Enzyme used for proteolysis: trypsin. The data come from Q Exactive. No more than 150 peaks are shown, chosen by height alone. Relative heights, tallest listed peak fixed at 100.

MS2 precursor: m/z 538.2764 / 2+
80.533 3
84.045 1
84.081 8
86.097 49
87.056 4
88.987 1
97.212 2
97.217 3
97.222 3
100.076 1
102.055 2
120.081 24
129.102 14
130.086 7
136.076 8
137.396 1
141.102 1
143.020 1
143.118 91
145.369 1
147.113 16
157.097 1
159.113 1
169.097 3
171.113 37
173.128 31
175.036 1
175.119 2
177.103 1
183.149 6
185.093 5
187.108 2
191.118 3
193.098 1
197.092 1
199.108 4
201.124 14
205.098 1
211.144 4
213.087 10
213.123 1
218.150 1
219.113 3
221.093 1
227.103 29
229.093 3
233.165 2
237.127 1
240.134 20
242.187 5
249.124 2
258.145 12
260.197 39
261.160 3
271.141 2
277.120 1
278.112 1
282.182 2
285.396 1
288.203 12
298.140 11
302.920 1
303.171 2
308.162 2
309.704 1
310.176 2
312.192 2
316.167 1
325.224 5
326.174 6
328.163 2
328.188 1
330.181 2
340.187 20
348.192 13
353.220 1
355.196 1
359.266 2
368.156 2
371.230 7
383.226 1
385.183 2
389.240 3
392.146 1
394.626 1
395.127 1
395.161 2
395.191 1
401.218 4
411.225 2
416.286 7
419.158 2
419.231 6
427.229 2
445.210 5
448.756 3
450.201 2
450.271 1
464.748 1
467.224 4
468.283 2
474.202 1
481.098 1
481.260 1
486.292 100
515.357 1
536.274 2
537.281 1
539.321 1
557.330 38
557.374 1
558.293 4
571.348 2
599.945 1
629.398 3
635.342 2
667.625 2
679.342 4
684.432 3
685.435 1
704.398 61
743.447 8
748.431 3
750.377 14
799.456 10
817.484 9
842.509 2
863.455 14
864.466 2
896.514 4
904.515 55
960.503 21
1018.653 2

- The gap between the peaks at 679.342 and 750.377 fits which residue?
  The spacing comes out at 71.035. That corresponds to alanine (A), residue mass 71.037.

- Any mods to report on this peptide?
  None to report.

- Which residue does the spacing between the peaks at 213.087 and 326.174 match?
  The residue matching the gap of 113.087 is leucine or isoleucine (L/I), residue mass 113.084.

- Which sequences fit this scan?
  1. DPIAFEDIR: firm

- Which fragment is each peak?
  84.045: imm E-H2O | 86.097: imm L/I | 102.055: imm E | 120.081: imm F | 175.119: y1 | 185.093: a2 | 213.087: b2 | 288.203: y2 | 308.162: b3-H2O | 326.174: b3 | 679.342: y5 | 750.377: y6 | 863.455: y7 | 864.466: y7 iso1
Likely interfering peptide: AVSLFAPEIK, 2+, precursor 537.81. Ions: 147.113: y1 | 171.113: b2 | 258.145: b3 | 260.197: y2 | 371.230: b4 | 389.240: y3 | 486.292: y4 | 557.330: y5 | 704.398: y6 | 817.484: y7 | 904.515: y8